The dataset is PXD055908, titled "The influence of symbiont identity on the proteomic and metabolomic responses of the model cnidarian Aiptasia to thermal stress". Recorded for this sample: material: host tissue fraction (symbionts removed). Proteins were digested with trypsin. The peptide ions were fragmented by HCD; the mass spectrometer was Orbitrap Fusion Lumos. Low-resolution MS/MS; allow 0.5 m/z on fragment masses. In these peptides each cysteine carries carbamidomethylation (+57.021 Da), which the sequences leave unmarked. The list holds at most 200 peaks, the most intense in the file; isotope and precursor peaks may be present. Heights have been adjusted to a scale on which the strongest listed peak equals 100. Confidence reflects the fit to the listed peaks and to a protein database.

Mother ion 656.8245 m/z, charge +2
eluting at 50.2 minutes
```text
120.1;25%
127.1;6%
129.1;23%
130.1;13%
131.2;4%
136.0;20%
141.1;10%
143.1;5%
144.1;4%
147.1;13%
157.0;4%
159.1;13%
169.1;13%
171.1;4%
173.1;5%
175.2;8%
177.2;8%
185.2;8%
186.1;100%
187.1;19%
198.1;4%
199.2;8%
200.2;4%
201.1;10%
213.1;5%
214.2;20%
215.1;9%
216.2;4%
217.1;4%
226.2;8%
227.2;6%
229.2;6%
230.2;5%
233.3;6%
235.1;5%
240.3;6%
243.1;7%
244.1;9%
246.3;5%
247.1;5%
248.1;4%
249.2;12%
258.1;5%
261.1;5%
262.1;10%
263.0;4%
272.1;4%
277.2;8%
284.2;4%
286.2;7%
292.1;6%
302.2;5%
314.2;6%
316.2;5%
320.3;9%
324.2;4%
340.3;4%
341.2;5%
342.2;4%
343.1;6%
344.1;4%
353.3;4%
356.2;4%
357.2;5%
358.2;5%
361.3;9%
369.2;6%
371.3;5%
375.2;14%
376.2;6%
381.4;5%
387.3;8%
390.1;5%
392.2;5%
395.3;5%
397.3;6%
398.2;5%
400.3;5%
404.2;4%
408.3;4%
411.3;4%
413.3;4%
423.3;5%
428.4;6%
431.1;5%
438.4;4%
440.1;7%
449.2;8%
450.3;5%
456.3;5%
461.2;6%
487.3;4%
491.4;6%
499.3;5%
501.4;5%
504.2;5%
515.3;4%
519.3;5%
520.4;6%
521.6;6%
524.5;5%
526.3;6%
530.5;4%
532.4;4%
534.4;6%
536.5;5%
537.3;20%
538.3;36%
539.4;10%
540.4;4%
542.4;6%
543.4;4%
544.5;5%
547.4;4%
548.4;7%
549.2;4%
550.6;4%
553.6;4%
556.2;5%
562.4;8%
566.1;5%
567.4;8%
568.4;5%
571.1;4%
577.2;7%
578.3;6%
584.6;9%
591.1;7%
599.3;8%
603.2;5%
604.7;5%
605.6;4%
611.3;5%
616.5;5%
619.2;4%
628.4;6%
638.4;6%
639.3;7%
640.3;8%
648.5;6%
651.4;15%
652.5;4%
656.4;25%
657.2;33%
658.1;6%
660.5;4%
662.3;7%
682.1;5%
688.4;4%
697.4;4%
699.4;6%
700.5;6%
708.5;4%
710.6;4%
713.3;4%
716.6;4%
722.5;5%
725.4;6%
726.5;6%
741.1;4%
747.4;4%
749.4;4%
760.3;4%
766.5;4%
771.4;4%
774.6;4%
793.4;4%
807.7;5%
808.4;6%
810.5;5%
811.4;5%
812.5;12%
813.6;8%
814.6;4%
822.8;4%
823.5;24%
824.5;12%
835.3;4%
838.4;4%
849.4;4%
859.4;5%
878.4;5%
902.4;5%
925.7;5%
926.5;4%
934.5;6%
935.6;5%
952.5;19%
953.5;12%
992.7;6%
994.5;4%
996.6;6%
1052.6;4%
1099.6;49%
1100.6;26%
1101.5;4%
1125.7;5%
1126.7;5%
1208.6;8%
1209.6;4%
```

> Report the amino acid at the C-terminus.
K, that is, lysine.

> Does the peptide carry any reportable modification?
No modification to report.

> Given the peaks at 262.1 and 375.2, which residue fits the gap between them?
Spacing 113.1 -> leucine or isoleucine (L/I), residue mass 113.1.

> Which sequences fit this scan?
1. NVFEGDIYLDK (0.99)

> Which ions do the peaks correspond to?
120.1 -> Imm-F, 129.1 -> y1-H2O, 136.0 -> Imm-Y, 147.1 -> y1, 186.1 -> a2, 214.2 -> b2, 244.1 -> y2-H2O, 262.1 -> y2, 361.3 -> b3, 375.2 -> y3, 538.3 -> y4, 539.4 -> y4 isotope, 547.4 -> b5, 651.4 -> y5, 652.5 -> y5 isotope, 662.3 -> b6, 823.5 -> y7, 824.5 -> y7 isotope, 934.5 -> y8-H2O, 935.6 -> y8-H2O isotope, 952.5 -> y8, 953.5 -> y8 isotope, 1099.6 -> y9, 1100.6 -> y9 isotope